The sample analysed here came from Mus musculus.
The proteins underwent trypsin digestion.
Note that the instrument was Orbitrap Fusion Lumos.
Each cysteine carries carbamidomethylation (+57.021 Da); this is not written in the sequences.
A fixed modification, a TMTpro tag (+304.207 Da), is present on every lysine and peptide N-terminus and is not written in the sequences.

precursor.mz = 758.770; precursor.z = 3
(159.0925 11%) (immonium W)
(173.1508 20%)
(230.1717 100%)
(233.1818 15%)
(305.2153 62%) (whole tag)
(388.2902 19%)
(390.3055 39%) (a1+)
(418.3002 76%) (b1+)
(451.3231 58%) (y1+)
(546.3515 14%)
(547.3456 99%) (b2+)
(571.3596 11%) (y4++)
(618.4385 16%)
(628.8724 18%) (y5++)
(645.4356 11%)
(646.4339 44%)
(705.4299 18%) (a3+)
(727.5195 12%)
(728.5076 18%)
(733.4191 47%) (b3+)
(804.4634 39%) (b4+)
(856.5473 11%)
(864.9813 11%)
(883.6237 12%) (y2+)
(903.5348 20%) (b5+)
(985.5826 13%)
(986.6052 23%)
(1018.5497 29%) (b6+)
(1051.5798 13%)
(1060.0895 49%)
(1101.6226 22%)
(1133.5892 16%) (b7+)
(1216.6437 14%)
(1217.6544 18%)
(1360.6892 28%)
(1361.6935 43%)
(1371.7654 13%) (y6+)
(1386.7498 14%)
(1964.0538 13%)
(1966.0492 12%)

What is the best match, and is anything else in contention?
LEWAVDDEEKK
Certainty: very high, 99%

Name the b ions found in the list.
b1, b2, b3, b4, b5, b6 and b7.

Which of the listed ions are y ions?
y1, y2, y4, y5 and y6.